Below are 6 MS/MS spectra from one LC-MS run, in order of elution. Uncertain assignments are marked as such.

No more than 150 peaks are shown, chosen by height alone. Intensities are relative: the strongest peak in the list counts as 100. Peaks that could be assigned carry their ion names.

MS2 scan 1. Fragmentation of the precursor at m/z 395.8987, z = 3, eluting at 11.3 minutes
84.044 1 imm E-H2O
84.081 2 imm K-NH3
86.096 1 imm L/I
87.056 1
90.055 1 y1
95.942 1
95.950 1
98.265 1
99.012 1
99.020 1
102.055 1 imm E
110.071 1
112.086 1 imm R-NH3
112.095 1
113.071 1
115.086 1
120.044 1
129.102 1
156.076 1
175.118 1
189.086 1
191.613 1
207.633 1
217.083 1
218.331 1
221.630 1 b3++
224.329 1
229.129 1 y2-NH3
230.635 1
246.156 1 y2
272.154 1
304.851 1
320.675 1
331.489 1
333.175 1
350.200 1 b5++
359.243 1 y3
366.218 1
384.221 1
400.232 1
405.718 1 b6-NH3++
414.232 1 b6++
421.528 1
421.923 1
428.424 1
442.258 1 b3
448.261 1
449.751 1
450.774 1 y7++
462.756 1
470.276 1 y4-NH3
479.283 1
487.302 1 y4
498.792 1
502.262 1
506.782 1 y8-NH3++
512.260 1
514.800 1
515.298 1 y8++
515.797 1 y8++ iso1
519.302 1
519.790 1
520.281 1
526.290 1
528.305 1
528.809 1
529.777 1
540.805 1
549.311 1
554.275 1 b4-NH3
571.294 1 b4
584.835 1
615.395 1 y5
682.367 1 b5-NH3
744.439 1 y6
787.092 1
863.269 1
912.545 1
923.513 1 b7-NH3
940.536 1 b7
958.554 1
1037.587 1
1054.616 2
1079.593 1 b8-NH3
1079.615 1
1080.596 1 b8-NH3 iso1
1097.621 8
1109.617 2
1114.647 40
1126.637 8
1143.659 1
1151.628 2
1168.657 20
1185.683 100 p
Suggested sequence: REREKQLRA
Assignment confidence: 0.55
Other candidates: none

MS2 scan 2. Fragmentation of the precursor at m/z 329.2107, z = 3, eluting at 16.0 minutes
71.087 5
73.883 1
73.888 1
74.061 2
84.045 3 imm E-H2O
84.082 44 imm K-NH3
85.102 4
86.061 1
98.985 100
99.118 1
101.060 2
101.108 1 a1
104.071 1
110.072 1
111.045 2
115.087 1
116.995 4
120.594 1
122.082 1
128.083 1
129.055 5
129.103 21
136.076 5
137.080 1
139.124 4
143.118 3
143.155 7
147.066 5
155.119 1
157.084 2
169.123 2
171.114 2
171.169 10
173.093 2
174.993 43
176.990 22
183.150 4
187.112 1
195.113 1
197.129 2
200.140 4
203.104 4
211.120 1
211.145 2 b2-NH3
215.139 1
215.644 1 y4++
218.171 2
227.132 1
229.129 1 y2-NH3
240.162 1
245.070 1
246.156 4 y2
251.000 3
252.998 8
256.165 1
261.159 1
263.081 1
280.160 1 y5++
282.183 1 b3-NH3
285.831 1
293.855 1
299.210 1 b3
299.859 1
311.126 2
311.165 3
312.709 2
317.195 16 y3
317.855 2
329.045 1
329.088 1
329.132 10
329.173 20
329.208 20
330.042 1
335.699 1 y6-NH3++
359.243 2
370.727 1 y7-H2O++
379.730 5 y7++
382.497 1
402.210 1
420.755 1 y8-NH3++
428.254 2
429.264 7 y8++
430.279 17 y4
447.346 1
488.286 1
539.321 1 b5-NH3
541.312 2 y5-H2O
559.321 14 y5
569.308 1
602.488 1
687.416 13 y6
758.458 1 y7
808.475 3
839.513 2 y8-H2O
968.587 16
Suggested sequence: KVAKEIARA
Assignment confidence: 0.99
Other candidates: none
PTMs: none
Explained intensity: 27%
Protein match: Protein CutA (CUTA, O60888)
Species: Homo sapiens

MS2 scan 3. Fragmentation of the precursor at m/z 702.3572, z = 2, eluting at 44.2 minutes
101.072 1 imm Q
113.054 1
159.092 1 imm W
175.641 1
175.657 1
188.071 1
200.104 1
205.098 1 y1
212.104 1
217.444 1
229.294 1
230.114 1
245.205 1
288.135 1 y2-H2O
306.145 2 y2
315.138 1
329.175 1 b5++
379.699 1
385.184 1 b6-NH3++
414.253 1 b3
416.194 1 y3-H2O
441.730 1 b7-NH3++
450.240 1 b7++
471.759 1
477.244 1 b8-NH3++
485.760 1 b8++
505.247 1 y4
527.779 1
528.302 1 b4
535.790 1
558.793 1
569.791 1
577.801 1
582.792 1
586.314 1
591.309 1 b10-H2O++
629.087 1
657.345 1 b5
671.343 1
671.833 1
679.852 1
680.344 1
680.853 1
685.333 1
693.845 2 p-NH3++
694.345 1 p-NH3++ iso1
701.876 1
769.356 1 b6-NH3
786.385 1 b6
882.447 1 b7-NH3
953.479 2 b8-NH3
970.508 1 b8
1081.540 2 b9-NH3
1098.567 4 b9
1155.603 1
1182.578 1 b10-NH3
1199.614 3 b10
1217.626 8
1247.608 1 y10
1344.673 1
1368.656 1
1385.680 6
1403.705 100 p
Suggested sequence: RTRNEELAQTW
Assignment confidence: 0.90
Other candidates: none
PTMs: none
Explained intensity: 83%
Protein match: Nuclear protein localization protein 4 homolog (NPLOC4, Q8TAT6)
Species: Homo sapiens

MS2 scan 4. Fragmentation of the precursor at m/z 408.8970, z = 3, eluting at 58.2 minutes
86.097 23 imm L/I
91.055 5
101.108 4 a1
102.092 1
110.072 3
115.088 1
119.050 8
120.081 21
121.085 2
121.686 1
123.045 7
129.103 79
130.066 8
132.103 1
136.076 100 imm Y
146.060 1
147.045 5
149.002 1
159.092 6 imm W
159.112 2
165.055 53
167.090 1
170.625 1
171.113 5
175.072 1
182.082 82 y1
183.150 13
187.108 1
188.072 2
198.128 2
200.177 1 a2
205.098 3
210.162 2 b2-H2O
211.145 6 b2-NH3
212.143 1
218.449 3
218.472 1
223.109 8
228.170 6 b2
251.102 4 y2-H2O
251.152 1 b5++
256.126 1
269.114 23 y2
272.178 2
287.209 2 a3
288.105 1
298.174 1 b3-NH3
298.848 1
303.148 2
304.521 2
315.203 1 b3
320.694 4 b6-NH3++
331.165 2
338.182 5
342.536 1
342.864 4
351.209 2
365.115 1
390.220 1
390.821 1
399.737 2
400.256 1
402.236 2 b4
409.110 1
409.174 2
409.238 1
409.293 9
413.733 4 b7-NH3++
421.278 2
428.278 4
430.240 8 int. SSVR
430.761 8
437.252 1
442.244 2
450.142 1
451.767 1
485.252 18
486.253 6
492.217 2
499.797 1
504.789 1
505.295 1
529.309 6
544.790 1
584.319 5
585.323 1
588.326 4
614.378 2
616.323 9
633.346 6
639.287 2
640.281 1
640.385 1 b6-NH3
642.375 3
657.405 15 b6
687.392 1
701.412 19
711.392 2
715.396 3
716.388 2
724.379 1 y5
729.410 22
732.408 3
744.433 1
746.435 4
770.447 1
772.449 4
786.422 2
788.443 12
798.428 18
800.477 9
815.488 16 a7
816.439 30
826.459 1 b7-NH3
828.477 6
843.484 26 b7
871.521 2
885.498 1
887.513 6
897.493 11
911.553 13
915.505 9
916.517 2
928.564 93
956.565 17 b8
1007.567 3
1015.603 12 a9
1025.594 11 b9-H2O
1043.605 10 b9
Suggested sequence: KVSSVRWISY
Assignment confidence: 0.99
Other candidates: none
PTMs: none
Explained intensity: 38%
Protein match: Serine/threonine-protein phosphatase 4 regulatory subunit 1 (PPP4R1, Q8TF05)
Species: Homo sapiens

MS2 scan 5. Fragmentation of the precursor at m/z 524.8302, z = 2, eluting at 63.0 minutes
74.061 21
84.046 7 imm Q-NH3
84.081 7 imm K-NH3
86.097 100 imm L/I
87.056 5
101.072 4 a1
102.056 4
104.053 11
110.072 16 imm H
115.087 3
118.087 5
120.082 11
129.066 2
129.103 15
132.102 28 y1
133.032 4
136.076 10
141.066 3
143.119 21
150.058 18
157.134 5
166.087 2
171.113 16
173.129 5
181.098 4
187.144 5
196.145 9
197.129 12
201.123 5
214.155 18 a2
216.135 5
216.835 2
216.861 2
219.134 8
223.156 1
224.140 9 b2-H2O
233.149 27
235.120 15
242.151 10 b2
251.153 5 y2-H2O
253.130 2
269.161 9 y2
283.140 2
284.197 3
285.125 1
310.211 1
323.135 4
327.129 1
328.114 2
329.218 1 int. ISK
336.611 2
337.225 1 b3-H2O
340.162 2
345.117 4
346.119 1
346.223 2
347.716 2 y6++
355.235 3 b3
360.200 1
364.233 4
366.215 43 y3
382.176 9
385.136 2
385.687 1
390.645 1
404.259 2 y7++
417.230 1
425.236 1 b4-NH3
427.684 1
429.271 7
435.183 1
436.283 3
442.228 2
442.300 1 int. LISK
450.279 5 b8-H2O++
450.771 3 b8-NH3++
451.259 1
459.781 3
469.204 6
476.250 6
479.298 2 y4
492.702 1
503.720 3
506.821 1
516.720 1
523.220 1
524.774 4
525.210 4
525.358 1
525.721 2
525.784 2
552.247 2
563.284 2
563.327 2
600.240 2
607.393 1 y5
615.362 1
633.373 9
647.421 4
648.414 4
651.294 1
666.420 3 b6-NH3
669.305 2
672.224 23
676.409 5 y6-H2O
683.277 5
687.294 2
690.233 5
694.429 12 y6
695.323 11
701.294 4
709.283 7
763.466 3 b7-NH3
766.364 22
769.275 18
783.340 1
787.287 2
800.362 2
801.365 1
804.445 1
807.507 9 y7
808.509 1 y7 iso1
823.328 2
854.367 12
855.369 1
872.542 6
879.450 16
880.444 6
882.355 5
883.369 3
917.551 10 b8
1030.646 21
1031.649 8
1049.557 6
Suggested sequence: QLISKIPHI
Assignment confidence: 0.99
Other candidates: none
PTMs: none
Explained intensity: 36%
Protein match: Eukaryotic translation initiation factor 5 (EIF5, P55010)
Species: Homo sapiens

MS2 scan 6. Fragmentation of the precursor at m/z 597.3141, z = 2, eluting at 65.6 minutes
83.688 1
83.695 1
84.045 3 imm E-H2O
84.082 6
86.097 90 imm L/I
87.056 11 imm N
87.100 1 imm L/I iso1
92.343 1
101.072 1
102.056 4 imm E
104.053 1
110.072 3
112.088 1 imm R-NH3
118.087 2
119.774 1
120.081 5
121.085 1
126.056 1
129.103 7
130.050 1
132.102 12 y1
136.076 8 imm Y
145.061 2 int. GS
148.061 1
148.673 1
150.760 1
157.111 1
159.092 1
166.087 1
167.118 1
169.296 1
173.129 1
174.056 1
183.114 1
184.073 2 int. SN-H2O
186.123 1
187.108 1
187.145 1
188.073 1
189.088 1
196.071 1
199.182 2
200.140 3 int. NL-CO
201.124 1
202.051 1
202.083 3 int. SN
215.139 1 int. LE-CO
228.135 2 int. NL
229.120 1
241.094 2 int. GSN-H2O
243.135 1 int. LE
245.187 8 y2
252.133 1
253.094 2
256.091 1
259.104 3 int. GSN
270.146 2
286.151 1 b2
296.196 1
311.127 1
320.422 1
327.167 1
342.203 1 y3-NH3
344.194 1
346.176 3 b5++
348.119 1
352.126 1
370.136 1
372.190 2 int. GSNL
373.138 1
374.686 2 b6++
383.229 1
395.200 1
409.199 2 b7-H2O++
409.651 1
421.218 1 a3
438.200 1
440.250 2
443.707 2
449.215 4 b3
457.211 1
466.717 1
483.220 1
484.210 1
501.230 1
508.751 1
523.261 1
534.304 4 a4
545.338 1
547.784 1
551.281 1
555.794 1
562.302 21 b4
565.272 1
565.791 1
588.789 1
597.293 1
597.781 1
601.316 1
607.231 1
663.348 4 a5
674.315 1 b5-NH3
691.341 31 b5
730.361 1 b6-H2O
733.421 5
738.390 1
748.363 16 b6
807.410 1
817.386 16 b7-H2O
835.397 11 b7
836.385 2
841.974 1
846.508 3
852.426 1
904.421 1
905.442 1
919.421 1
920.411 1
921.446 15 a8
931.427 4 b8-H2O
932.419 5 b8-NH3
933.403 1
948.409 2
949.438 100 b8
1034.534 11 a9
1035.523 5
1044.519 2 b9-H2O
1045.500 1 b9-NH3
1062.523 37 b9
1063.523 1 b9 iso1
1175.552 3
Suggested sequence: REYLEGSNLI
Assignment confidence: 0.99
Other candidates: none
PTMs: none
Explained intensity: 81%
Protein match: SLIT-ROBO Rho GTPase-activating protein 1 (SRGAP1, Q7Z6B7)
Species: Homo sapiens

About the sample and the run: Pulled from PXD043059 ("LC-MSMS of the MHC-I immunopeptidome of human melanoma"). The sample derives from Homo sapiens. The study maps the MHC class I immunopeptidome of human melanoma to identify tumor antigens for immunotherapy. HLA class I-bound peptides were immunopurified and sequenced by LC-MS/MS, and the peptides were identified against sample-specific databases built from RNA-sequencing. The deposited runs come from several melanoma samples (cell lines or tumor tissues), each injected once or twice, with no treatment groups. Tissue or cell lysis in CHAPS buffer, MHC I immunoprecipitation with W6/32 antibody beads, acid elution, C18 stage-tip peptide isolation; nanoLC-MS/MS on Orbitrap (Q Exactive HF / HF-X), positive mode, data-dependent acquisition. Conditions of this sample: extract: MHC class I immunoprecipitated peptides. These peptides were analyzed without prior protease digestion.